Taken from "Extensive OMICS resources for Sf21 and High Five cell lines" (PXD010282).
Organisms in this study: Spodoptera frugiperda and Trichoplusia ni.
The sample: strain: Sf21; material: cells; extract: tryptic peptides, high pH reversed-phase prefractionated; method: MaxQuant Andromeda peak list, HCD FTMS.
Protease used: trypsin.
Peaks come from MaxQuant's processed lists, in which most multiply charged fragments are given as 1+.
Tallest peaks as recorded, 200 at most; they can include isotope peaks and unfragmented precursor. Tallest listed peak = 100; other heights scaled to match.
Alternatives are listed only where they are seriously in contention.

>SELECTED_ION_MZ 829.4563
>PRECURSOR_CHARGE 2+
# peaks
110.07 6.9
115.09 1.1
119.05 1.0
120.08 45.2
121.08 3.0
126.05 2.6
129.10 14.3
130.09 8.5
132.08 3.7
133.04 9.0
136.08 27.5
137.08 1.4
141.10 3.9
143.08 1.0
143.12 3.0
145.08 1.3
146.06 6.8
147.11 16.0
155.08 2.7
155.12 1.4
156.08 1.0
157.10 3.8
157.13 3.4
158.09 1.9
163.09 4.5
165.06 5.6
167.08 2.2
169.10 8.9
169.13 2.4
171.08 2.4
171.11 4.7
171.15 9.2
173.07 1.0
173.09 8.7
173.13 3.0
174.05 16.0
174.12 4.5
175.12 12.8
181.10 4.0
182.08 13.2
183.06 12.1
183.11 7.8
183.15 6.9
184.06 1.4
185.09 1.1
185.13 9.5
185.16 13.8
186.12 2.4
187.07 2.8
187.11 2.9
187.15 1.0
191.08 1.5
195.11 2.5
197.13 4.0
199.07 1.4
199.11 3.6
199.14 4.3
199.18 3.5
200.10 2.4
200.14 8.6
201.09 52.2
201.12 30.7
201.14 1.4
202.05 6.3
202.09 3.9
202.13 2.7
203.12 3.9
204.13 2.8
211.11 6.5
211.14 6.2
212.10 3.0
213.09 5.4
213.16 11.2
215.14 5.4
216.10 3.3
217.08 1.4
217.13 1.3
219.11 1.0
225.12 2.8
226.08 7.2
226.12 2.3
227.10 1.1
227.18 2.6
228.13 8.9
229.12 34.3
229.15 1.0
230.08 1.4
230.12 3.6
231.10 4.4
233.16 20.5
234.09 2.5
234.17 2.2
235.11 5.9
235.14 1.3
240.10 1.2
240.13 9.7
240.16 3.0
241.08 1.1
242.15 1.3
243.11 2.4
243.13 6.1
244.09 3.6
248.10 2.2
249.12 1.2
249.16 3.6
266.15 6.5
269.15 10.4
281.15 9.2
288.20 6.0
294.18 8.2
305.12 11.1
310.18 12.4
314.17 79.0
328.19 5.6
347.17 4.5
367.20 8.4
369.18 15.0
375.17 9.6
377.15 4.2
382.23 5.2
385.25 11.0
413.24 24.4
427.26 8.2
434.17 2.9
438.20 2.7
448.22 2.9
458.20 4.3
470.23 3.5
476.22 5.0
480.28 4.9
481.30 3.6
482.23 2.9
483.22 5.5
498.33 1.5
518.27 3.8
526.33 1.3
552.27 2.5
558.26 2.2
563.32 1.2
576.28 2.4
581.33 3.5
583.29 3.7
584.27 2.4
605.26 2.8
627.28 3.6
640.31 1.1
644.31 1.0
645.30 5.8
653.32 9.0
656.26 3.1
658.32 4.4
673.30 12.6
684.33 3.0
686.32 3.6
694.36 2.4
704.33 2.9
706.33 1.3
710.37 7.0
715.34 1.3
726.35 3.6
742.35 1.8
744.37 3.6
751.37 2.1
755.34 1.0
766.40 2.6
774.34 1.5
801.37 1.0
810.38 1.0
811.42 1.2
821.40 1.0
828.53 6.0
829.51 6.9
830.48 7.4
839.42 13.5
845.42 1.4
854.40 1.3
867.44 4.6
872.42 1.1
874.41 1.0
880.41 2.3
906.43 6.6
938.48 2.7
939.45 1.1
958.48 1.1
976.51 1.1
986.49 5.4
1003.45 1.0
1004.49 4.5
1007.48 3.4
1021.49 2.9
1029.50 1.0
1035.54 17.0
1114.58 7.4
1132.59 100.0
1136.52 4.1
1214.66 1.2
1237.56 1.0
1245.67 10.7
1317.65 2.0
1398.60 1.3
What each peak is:
imm F 120.08
imm F iso1 121.08
y1-H2O 129.10
y1-NH3 130.09
y1 147.11
a2 173.09
b2 201.09
internal PPA 266.15
y2 294.18
b3 314.17
internal PPAT 367.20
a4 385.25
b4 413.24
internal PPATI 480.28
a5 498.33
y9++ 518.27
b5 526.33
y4 552.27
internal PPATIT 581.33
y5 653.32
y6 766.40
y7 867.44
y8 938.48
y9 1035.54
y10-H2O 1114.58
y10 1132.59
y11 1245.67
Candidate: AELVLPPATITEEFK
ID confidence: 99%
Mods: none
Formula: C77H124N16O24
Calculated mass: 1656.8974 Da
Mass error: +0.4 ppm
Share of listed intensity explained: 36%
Bonds covered: 12 of 14
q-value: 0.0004
Residues the ladder does not order: A1-E2